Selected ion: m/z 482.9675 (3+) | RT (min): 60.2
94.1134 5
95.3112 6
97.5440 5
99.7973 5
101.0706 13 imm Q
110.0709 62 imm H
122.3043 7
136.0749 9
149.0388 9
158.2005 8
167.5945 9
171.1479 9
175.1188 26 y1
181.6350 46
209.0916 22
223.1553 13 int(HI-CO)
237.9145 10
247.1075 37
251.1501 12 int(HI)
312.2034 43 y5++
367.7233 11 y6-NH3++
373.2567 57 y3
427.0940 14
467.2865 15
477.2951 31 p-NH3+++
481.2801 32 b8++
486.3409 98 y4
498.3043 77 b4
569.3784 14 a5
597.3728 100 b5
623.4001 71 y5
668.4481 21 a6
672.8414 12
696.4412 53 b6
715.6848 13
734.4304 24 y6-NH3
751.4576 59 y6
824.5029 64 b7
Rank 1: RLVEVVQHIVVR
Match confidence: 99%
Could also be: -
PTMs: none | Error: -1.7 ppm | Bond coverage: 7 of 11 | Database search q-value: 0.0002 | Neutral mass: 1445.881 Da | Order taken from the database: R1-E4

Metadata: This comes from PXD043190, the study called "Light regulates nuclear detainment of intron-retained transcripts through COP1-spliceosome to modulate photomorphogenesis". Sample organism: Arabidopsis thaliana. The study asks how light and the E3 ligase COP1 control intron retention and nuclear detainment of intron-retained transcripts through the spliceosome during Arabidopsis seedling photomorphogenesis. For this proteomics part, tagged dominant cop1-6 suppressor proteins (DCS1–DCS6) were immunoprecipitated from overexpression lines, and co-purified proteins were identified to define the DCS interactomes and their links to the spliceosome. Sample details: genotype: DCS3 overexpression (HA tag); treatment: immunoprecipitation bait DCS3 (HA tag). The proteins underwent trypsin digestion. Peptides were fragmented with HCD and the spectra were recorded on Orbitrap Fusion.